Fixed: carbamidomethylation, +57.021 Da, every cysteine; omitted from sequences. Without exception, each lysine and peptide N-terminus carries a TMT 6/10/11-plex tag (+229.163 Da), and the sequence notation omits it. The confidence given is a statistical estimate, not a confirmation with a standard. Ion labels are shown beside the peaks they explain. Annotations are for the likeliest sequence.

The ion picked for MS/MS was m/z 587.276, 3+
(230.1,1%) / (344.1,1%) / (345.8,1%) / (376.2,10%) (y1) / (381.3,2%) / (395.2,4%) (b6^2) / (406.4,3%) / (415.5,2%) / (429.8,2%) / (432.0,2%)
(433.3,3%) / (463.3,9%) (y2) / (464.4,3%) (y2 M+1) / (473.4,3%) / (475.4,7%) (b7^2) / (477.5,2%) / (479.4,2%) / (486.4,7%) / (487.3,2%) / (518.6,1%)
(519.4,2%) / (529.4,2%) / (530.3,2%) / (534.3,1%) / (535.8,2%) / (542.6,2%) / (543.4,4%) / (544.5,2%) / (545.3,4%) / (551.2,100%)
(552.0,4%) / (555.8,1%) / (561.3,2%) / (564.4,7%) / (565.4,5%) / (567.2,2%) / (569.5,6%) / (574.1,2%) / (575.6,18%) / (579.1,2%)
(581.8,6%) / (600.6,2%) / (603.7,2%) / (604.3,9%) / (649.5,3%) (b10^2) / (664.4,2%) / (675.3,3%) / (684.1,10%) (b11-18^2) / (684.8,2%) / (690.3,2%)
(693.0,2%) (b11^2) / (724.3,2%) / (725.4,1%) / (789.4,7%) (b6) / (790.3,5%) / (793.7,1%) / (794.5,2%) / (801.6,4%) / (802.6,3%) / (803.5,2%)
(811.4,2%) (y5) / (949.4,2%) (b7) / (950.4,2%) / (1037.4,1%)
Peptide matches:
* GGCEGVCSCTSK: firm, 99%
Elemental formula: C63[13C]8H120N18[15N]2O25S3; Explained intensity: 19%; Bonds covered: 4 of 11; Protein: Retinal-specific phospholipid-transporting ATPase ABCA4 (Abca4, O35600); Protein positions: 1171-1182; Stretches of unproven order: G1-V6, S8-T10

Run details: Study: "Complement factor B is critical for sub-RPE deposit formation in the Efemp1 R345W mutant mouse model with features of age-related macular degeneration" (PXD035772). The sample was obtained from Mus musculus. Enzyme used for proteolysis: trypsin. Acquisition details: instrument Orbitrap Fusion Lumos, fragmentation CID. MS2 resolution: low (0.5 m/z tolerance).